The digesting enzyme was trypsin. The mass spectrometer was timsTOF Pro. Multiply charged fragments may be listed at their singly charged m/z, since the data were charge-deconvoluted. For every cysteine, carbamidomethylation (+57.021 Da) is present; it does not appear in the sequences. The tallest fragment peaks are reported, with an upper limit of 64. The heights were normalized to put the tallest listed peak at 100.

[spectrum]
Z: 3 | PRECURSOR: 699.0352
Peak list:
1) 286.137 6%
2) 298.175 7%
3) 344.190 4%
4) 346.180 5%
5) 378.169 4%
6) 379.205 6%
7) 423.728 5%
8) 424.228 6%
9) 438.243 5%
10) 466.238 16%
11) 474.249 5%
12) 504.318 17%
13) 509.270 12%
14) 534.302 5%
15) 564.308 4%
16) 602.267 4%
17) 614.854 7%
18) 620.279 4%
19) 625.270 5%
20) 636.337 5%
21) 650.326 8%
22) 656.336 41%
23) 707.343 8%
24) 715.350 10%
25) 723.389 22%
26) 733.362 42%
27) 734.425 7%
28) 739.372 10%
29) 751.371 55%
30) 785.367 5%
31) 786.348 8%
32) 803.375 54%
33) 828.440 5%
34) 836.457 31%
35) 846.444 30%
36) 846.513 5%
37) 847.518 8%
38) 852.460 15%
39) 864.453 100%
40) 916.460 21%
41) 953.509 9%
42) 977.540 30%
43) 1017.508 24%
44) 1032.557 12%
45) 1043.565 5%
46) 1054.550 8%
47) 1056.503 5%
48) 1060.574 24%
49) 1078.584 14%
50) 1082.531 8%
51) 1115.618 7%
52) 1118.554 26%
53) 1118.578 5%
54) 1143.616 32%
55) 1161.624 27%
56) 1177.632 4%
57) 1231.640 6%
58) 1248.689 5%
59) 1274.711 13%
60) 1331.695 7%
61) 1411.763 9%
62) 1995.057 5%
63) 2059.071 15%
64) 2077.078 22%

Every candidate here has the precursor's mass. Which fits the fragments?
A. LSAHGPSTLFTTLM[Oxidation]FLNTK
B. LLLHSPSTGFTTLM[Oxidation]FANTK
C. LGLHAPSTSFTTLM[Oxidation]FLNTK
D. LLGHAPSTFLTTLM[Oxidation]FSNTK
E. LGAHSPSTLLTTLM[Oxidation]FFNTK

LGAHSPSTLLTTLM[Oxidation]FFNTK, choice E. The b and y ions that match come to 6 for A, 0 for B, 2 for C, 0 for D and 15 for E.

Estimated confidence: confident, 99%
Peaks accounted for: 509.270 (y4) | 656.336 (y5) | 803.375 (y6) | 916.460 (y7) | 1017.508 (y8) | 1118.554 (y9) | 1231.640 (y10) | 723.389 (y12²⁺) | 379.205 (b4) | 466.238 (b5) | 650.326 (b7) | 751.371 (b8) | 864.453 (b9) | 977.540 (b10) | 1078.584 (b11) | 344.190 (y3-H2O) | 739.372 (y6-CH4SO) | 785.367 (y6-H2O) | 786.348 (y6-NH3) | 852.460 (y7-CH4SO) | 953.509 (y8-CH4SO) | 1054.550 (y9-CH4SO) | 733.362 (b8-H2O) | 846.444 (b9-H2O) | 423.728 (b9-H2O²⁺) | 1060.574 (b11-H2O) | 1161.624 (b12-H2O) | 1274.711 (b13-H2O) | 438.243 (a5) | 836.457 (a9) | 286.137 (internal PST)